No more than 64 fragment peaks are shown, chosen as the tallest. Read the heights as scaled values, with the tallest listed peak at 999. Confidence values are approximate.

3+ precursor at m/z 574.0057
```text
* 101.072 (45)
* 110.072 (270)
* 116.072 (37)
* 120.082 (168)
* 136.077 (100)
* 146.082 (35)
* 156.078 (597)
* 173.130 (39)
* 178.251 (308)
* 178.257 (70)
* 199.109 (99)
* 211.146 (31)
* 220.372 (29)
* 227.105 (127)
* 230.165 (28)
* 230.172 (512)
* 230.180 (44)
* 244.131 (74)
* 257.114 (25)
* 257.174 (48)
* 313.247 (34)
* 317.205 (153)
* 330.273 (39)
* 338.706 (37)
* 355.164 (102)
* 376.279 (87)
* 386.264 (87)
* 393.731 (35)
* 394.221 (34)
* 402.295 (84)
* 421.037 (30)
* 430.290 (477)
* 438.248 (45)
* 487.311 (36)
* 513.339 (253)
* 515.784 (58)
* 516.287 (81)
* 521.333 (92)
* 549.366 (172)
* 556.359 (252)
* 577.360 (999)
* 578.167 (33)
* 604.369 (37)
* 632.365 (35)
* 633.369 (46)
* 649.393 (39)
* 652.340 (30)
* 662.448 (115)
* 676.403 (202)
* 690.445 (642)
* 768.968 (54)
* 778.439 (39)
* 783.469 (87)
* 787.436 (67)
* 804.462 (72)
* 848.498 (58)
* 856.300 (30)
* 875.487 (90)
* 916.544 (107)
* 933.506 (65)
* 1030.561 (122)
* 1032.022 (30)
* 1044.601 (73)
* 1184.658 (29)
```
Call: (+229.16)-SLFLPEQYK(+229.16)H
Probability correct: 99%
Other possibilities: none
Modifications: a TMT 6/10/11-plex tag on the N-terminus and a TMT 6/10/11-plex tag on K9
Formula: C76[13C]8H128N16[15N]2O20
Monoisotopic mass: 1718.9761 Da
Matched intensity: 76%
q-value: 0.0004
Taxon: Desulfitobacterium hafniense
Cleavage: one end was not made by the enzyme
Residues the ladder does not order: none
Peak identities:
m/z 156.078: y1
m/z 513.339: y2
m/z 257.174: y2 2+
m/z 676.403: y3
m/z 338.706: y3 2+
m/z 804.462: y4
m/z 933.506: y5
m/z 1030.561: y6
m/z 515.784: y6 2+
m/z 317.205: b1
m/z 430.290: b2
m/z 577.360: b3
m/z 690.445: b4
m/z 916.544: b6
m/z 1044.601: b7
m/z 787.436: y4-NH3
m/z 394.221: y4-NH3 2+
m/z 402.295: a2
m/z 549.366: a3
m/z 662.448: a4
m/z 199.109: PE-CO internal
m/z 211.146: LP internal
m/z 227.105: PE internal
m/z 355.164: PEQ internal
m/z 521.333: YK(+229.16) internal
m/z 649.393: QYK(+229.16) internal
m/z 778.439: EQYK(+229.16) internal
m/z 875.487: PEQYK(+229.16) internal
m/z 101.072: Q immonium
m/z 110.072: H immonium
m/z 120.082: F immonium
m/z 136.077: Y immonium
m/z 230.172: cleaved tag

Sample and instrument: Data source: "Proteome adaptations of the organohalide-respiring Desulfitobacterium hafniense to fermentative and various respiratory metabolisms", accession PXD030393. Source organism: Desulfitobacterium hafniense DCB-2. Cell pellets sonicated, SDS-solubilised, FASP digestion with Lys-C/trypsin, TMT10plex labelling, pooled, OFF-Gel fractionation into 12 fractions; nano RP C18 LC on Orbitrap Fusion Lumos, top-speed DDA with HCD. The sample: strain: DCB-2; material: cells; extract: OFF-Gel peptide fraction; fraction: 10. The digestion used trypsin. Run on Orbitrap Fusion Lumos, fragmented with HCD.